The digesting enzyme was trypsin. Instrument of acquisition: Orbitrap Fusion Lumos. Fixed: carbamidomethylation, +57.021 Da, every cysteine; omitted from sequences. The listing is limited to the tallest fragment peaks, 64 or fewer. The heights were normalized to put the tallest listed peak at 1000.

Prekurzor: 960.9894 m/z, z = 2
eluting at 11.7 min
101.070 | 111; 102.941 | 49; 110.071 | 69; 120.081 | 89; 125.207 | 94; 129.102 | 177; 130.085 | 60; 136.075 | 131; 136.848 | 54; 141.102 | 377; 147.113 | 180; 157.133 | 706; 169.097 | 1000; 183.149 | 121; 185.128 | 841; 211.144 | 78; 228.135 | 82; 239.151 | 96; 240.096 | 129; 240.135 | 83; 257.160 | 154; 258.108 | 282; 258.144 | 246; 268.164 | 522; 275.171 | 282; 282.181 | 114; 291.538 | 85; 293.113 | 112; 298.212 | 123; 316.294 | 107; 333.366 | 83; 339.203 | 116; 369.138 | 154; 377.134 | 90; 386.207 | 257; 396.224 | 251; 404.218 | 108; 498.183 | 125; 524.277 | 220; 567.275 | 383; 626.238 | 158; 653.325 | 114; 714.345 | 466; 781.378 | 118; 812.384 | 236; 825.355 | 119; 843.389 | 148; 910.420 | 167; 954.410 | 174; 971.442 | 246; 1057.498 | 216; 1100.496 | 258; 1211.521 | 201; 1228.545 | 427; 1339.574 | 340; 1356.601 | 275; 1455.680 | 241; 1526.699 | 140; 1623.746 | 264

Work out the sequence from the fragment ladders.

The neutral mass of the precursor (m/z 960.9894, 2+) is 1919.964 Da.

From the C-terminus, the y series, with water plus one proton (19.018) as its origin:
y1 147.113: +128.095 = K
y2 275.171: +128.058 = Q
y3 404.218: +129.047 = E
y4 567.275: +163.057 = Y
y5 714.345: +147.070 = F
y6 843.389: +129.044 = E
y7 971.442: +128.053 = Q
y8 1100.496: +129.054 = E
y9 1228.545: +128.049 = Q
y10 1356.601: +128.056 = Q
y11 1455.680: +99.079 = V
y12 1526.699: +71.019 = A
Whole peptide (MH+) minus the last y ion: 394.27 = a gap (residues unknown)

b series, read from the N-terminus, beginning at a proton (1.007):
b2 185.128: +184.121 = possibly A + L/I (order not shown)
b3 298.212: +113.084 = L/I

Across the two ladders, b 298.212 to the complement of y 1526.699: 97.07 = P

These steps get as far as <gap 184.121>LPAVQQEQEFYEQK, leaving the gaps open. L = Leu or Ile.

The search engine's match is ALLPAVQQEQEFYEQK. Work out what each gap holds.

184.121: AL, 184.121 by calculation
The peptide's calculated mass is 1919.963 Da.

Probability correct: 0.99
Peak identities:
imm. Q 101.070
imm. F 120.081
y1-H2O 129.102
y1-NH3 130.085
imm. Y 136.075
int PA-CO 141.102
y1 147.113
a2 157.133
int PA 169.097
int LP-CO 183.149
b2 185.128
int LP 211.144
int VQ 228.135
int QE-H2O 240.096
y2-H2O 257.160
int QE 258.108
y2-NH3 258.144
int PAV 268.164
y2 275.171
int LPA 282.181
int YE 293.113
b3 298.212
int PAVQ 396.224
y3 404.218
y4 567.275
int PAVQQE 653.325
y5 714.345
y13²⁺ 812.384
y6 843.389
y7-NH3 954.410
y7 971.442
y8 1100.496
y9-NH3 1211.521
y9 1228.545
y10-NH3 1339.574
y10 1356.601
y11 1455.680
y12 1526.699